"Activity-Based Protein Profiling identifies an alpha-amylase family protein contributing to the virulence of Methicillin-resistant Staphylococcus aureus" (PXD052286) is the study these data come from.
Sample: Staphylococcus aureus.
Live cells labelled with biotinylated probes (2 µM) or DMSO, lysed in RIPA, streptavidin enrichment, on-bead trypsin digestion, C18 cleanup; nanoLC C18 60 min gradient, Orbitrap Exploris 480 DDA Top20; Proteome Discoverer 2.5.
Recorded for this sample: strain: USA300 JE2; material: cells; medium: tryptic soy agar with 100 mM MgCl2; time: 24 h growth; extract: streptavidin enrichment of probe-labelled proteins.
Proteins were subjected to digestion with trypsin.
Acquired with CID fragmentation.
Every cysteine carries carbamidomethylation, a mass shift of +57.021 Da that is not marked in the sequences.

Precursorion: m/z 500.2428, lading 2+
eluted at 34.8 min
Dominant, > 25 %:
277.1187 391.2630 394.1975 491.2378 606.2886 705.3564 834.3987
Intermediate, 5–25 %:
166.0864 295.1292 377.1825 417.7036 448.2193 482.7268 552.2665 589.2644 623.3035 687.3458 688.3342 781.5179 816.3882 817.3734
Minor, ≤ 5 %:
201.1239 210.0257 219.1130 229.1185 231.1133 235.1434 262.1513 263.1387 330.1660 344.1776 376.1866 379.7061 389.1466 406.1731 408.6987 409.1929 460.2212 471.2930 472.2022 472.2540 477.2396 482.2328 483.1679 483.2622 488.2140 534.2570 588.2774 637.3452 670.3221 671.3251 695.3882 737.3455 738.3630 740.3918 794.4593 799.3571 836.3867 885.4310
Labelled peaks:
ion	m/z
y1 +F	166.09
y2 +E	295.13
y3 +V	394.20
y5 +GT	552.27
y6 +A	623.30
y7 +N	737.35
b2 +YV	263.14
b3 +N	377.18
b4 +A	448.22
b6 +GT	606.29
b7 +V	705.36
b8 +E	834.40
y2-H2O	277.12
y3-H2O	376.19
y4-H2O	477.24
y5-H2O	534.26
b5-NH3	488.21
b6-H2O	588.28
b6-NH3	589.26
b7-H2O	687.35
b7-NH3	688.33
b8-H2O	816.39
b8-NH3	817.37
a2	235.14
prec-H2O++	491.24
int(TV)	201.12
int(VE)	229.12
int(TVE)	330.17
Peptide candidates:
* YVNAGTVEF [very strong]
Mods: none; Molecular formula: C46H66N10O15; Share of listed intensity explained: 85%; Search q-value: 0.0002; Source protein: Pyruvate carboxylase (pycA, A0A0H3JRU9); Position in protein: 271-279; Species: Staphylococcus aureus; Measured neutral mass: 998.471 Da; Cleavage: one end was not made by the enzyme